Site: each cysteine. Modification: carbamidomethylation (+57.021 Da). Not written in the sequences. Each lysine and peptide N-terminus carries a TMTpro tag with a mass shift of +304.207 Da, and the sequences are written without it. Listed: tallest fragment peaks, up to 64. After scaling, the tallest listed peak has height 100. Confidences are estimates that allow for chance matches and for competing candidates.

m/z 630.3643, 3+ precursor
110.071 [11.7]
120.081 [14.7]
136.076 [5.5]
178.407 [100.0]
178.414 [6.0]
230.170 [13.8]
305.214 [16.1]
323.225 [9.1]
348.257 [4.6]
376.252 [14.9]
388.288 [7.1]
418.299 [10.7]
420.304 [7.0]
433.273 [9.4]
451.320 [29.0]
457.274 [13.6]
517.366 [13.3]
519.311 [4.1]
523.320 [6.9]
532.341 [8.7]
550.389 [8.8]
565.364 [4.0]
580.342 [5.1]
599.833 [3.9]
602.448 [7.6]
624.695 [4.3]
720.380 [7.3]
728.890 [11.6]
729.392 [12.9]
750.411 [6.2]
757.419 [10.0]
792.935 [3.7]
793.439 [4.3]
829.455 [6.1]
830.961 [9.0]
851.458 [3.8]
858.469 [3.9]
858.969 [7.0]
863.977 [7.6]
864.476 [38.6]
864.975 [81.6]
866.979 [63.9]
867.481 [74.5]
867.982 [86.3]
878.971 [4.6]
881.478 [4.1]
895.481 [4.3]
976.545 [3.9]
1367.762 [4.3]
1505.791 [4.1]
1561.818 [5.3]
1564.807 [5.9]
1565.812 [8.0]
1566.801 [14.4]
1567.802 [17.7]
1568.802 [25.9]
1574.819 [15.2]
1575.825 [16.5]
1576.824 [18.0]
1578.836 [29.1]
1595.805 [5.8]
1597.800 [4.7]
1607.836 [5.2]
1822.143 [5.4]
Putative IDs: no reliable match
Measured neutral mass: 1888.071 Da

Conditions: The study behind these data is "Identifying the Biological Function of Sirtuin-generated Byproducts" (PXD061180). Origin (species): Homo sapiens. Recorded for this sample: strain: HCT116; material: cell lysate; extract: soluble fraction after 48-58 °C heat gradient; multiplexed treatments: water control, O-acetyl-ADP-ribose, ADP-ribose, nicotinamide, NAD, AMP (1 mM each). The proteins underwent trypsin digestion. Data were collected with HCD fragmentation on Orbitrap Fusion Lumos.